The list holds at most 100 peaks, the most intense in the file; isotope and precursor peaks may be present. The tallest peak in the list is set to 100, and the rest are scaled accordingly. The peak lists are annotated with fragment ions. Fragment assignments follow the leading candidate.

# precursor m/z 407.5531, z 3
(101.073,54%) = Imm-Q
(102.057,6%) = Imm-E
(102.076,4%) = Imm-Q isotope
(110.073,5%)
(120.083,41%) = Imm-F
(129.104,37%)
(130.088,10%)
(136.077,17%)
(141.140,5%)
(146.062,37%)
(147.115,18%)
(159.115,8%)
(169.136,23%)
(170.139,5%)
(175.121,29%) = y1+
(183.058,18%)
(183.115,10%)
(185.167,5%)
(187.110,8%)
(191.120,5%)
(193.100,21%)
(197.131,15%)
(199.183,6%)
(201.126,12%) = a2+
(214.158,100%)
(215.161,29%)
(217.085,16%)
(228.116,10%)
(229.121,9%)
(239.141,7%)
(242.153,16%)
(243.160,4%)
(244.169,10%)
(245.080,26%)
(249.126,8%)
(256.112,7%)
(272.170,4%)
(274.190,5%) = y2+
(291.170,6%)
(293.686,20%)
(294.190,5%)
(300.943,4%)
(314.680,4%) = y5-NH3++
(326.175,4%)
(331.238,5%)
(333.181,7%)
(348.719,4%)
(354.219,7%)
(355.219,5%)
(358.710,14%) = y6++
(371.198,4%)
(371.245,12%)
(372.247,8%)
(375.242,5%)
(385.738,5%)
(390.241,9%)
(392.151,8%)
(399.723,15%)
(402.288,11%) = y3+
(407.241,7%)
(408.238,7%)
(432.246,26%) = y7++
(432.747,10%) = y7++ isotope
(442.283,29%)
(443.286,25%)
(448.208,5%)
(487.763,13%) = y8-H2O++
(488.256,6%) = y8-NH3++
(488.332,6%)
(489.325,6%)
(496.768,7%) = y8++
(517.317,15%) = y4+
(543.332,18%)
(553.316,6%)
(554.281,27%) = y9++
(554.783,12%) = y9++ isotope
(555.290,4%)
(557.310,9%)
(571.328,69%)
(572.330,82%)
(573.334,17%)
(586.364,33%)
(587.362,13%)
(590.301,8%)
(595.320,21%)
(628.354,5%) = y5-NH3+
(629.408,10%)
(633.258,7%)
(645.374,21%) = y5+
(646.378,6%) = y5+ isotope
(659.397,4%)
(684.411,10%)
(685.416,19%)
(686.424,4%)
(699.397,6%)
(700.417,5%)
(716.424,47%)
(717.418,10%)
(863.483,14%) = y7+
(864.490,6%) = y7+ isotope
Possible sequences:
* IDEFAQDKVR | 99%
Modifications: none
Elemental formula: C53H85N15O18
Intensity explained: 24%
Residues the ladder does not order: none

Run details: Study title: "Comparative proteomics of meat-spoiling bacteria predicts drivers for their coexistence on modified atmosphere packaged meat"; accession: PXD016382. Digestion: trypsin. The spectra come from Q Exactive HF-X, and fragmentation was by HCD.